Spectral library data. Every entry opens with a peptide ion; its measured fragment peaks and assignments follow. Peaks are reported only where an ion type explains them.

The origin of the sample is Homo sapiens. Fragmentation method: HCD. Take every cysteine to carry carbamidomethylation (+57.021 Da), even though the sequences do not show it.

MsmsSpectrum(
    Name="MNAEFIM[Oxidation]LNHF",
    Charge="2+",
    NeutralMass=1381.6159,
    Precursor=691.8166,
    peaks={120.08: (10, "Imm-F"), 158.09: (5, "NA-CO internal"), 173.09: (5, "AE-CO internal"), 186.09: (14, "NA internal"), 201.09: (10, "AE internal"), 218.10: (8, "a2"), 229.06: (19, "b2-NH3"), 246.09: (100, "b2"), 277.12: (5, "EF internal"), 300.10: (9, "b3-NH3"), 303.15: (17, "y2"), 315.13: (12, "NAE internal"), 317.13: (61, "b3"), 348.16: (7, "AEF internal"), 417.19: (22, "y3"), 418.18: (11, "a4"), 429.14: (22, "b4-NH3"), 446.17: (28, "b4"), 462.20: (7, "NAEF internal"), 469.24: (6, "y7²⁺"), 530.28: (21, "y4"), 565.25: (5, "a5"), 576.21: (13, "b5-NH3"), 593.24: (12, "b5"), 613.31: (6, "y5-CH4SO"), 626.30: (6, "y10²⁺"), 659.82: (9, "p-CH4SO²⁺"), 677.31: (60, "y5"), 682.81: (13, "p-H2O²⁺"), 683.30: (18, "p-NH3²⁺"), 689.29: (7, "b6-NH3"), 706.32: (7, "b6"), 726.40: (10, "y6-CH4SO"), 790.39: (66, "y6"), 873.46: (14, "y7-CH4SO"), 920.44: (6, "y7-NH3"), 937.46: (98, "y7"), 1002.51: (7, "y8-CH4SO"), 1048.49: (6, "y8-H2O"), 1066.51: (52, "y8"), 1073.54: (12, "y9-CH4SO"), 1137.54: (74, "y9"), 1251.58: (20, "y10")}
)
Match probability: 99%